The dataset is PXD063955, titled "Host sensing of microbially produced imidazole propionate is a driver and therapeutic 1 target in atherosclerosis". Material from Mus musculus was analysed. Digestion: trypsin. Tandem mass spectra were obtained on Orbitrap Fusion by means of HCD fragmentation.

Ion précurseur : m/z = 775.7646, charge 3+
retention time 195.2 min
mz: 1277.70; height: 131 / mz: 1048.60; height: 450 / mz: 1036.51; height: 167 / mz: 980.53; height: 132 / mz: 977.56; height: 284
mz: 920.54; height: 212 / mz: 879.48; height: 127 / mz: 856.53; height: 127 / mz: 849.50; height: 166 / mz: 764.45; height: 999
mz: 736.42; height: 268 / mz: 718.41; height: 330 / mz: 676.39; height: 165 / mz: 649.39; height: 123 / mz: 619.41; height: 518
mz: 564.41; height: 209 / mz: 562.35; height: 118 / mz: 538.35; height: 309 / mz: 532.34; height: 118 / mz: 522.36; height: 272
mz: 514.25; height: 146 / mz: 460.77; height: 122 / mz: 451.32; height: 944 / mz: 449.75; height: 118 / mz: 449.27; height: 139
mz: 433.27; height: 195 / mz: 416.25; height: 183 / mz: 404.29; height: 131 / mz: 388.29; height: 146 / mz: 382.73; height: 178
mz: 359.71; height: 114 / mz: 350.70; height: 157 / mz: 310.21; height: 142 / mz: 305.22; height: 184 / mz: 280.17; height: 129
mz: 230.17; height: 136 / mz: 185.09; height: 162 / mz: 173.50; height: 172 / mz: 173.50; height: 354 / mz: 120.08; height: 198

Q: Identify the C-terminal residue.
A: Residue: lysine (K).

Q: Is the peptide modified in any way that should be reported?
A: Yes, list a TMTpro tag on the N-terminus and a TMTpro tag on K18.

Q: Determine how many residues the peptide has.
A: 18 residues in total.

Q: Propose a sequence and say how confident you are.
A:
- [+304.2071]-SGLSSLAGAPSLTDPESK[+304.2071] (confident)

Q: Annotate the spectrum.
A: 185.09 = int. PS | 305.22 = whole tag | 382.73 = y4++ | 449.27 = b2+ | 451.32 = y1+ | 514.25 = int. PSLTD | 538.35 = y2+ | 562.35 = b3+ | 649.39 = b4+ | 718.41 = b5-H2O+ | 736.42 = b5+ | 764.45 = y4+ | 849.50 = b6+ | 879.48 = y5+ | 920.54 = b7+ | 977.56 = b8+ | 980.53 = y6+ | 1048.60 = b9+ | 1277.70 = y9+

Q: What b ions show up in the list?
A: b2, b3, b4, b5, b6, b7, b8 and b9.

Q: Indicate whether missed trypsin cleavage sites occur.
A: It has none.